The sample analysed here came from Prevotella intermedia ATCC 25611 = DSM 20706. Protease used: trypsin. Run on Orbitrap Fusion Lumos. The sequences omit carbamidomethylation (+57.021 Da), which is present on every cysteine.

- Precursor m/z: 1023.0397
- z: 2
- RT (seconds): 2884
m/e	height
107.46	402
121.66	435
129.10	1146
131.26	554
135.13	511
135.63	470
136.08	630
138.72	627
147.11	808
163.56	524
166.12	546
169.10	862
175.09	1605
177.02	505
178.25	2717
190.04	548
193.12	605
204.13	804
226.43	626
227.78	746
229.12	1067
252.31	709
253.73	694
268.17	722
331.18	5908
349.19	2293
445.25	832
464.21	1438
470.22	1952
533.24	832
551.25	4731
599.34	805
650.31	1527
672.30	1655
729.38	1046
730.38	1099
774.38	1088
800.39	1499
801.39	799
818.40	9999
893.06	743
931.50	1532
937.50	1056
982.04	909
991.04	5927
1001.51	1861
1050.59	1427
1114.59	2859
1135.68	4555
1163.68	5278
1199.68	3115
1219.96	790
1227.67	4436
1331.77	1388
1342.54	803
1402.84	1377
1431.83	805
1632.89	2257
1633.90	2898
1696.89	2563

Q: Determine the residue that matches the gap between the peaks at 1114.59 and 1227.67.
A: The separation is 113.08, consistent with leucine or isoleucine (L/I) at residue mass 113.08.

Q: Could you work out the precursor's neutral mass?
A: With 1.00728 as the proton mass, (m/z − 1.00728) × 2 = 2044.065 Da.

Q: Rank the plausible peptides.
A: M[Oxidation]REEIVGLGIIPAVSDW[Oxidation]K
Certainty: 90%

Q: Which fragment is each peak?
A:
| m/z | ion |
|---|---|
| 147.11 | y1 |
| 349.19 | y2 |
| 464.21 | y3 |
| 551.25 | y4 |
| 650.31 | y5 |
| 818.40 | y7 |
| 774.38 | b6 |
| 1001.51 | b9 |
| 1114.59 | b10 |
| 1227.67 | b11 |
| 1696.89 | b16 |
| 129.10 | y1-H2O |
| 331.18 | y2-H2O |
| 533.24 | y4-H2O |
| 800.39 | y7-H2O |
| 1050.59 | b10-CH4SO |
| 1163.68 | b11-CH4SO |
| 1331.77 | b13-CH4SO |
| 1632.89 | b16-CH4SO |
| 1199.68 | a11 |
| 991.04 | precursor-CH4SO^2 |
| 268.17 | int. PAV |
| 470.22 | int. PAVSD |
| 672.30 | int. PAVSDW[Oxidation] |
| 1633.90 | b16-CH4SO iso1 |

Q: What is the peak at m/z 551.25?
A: The signal at m/z 551.25 corresponds to y4, namely the last 4 residues (SDWK), charge 1+.